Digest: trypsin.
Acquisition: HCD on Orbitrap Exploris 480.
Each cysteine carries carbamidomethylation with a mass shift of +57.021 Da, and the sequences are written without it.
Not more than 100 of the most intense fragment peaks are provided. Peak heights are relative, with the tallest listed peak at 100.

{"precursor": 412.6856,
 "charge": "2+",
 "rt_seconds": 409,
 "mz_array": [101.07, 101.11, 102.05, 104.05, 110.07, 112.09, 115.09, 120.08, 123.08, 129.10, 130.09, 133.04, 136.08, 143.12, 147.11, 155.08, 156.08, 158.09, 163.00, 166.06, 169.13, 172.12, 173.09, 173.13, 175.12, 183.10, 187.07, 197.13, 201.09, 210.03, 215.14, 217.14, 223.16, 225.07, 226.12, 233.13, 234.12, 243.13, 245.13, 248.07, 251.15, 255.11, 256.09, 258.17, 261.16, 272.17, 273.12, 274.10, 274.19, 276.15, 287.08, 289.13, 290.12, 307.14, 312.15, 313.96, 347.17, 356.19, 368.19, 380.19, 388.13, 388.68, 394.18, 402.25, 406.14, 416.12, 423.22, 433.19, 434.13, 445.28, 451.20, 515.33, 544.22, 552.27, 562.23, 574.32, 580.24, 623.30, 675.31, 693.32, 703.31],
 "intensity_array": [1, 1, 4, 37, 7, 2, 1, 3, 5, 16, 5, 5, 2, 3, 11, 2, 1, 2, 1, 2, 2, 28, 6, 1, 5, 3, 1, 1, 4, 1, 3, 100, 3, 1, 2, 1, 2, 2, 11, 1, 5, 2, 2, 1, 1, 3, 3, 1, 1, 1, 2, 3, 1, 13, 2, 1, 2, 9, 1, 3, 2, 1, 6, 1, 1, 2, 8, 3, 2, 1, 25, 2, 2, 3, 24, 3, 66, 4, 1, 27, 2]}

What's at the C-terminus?
It is lysine (K).

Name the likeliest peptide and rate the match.
MIEGSCK [99%]

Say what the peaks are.
| m/z | ion |
|---|---|
| 147.11 | y1 |
| 307.14 | y2 |
| 394.18 | y3 |
| 451.20 | y4 |
| 580.24 | y5 |
| 693.32 | y6 |
| 347.17 | y6^2 |
| 245.13 | b2 |
| 129.10 | y1-18 |
| 130.09 | y1-17 |
| 289.13 | y2-18 |
| 290.12 | y2-17 |
| 433.19 | y4-18 |
| 562.23 | y5-18 |
| 675.31 | y6-18 |
| 217.14 | a2 |
| 187.07 | int EG |
| 215.14 | int IE-28 |
| 243.13 | int IE |
| 248.07 | int SC |
| 256.09 | int EGS-18 |
| 274.10 | int EGS |
| 434.13 | int EGSC |
| 101.11 | immonium K |
| 102.05 | immonium E |
| 104.05 | immonium M |
| 133.04 | immonium C(cam) |